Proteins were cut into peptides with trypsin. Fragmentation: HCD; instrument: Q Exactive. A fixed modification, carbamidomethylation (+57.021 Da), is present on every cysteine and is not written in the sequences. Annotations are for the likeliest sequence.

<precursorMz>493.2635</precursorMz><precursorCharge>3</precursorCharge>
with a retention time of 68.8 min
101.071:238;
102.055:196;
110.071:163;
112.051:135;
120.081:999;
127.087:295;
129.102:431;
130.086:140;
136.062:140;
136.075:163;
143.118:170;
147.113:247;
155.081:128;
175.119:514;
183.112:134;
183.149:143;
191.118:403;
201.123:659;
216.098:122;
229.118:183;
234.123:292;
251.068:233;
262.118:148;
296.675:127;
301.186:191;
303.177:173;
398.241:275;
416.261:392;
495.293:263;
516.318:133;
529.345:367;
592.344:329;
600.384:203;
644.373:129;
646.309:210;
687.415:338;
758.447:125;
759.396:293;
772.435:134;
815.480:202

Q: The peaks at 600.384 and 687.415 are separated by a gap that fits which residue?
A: A gap of 87.031 fits serine (S), residue mass 87.032.

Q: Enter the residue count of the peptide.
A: The peptide has 14 residues.

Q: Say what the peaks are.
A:
y1 +R	175.119
y2 +Q	303.177
y3 +L	416.261
y4 +L	529.345
y5 +A	600.384
y6 +S	687.415
y7 +A	758.447
y8 +G	815.480
a2	191.118
GAS internal	216.098
Q immonium	101.071
F immonium	120.081

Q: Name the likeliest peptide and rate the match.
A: AFTNTQGASALLQR
P(correct): 0.99

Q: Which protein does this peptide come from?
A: LysM domain-containing protein (D9Q98_000016, A0A9D4TXG7), residues 414 to 427.